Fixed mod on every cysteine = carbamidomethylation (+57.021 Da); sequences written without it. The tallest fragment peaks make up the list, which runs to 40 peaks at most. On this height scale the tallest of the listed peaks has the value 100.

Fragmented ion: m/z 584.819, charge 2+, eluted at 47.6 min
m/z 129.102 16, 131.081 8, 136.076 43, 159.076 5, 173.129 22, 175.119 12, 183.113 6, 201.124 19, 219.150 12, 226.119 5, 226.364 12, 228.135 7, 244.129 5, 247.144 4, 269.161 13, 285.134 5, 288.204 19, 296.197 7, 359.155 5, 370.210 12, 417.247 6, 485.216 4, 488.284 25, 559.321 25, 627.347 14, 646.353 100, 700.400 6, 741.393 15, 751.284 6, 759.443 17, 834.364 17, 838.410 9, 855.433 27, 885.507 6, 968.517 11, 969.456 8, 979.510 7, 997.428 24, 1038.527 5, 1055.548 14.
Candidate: LSLNNGSITHL
Assignment confidence: 99%
Modified residues: none
Chemical formula: C50H85N15O17
Monoisotopic mass: 1167.6248 Da
Species: Homo sapiens
Neutral mass: 1167.623 Da
Specificity: one end was not made by the enzyme
Stretches of unproven order: G6-I8, H10-L11
Assigned peaks:
m/z 129.102 16 ?, 131.081 8 ?, 136.076 43 ?, 159.076 5 ?, 173.129 22 a2, 175.119 12 ?, 183.113 6 b2-H2O, 201.124 19 b2, 219.150 12 ?, 226.119 5 ?, 226.364 12 ?, 228.135 7 ?, 244.129 5 ?, 247.144 4 ?, 269.161 13 y2, 285.134 5 ?, 288.204 19 ?, 296.197 7 b3-H2O, 359.155 5 ?, 370.210 12 y3, 417.247 6 ?, 485.216 4 ?, 488.284 25 ?, 559.321 25 ?, 627.347 14 y6, 646.353 100 ?, 700.400 6 ?, 741.393 15 y7, 751.284 6 ?, 759.443 17 ?, 834.364 17 ?, 838.410 9 y8-NH3, 855.433 27 y8, 885.507 6 ?, 968.517 11 y9, 969.456 8 ?, 979.510 7 ?, 997.428 24 ?, 1038.527 5 y10-NH3, 1055.548 14 y10.

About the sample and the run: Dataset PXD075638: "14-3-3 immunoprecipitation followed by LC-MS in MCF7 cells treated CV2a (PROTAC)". The sample comes from Homo sapiens. Digest: trypsin. Acquisition details: instrument Orbitrap Exploris 480, fragmentation HCD.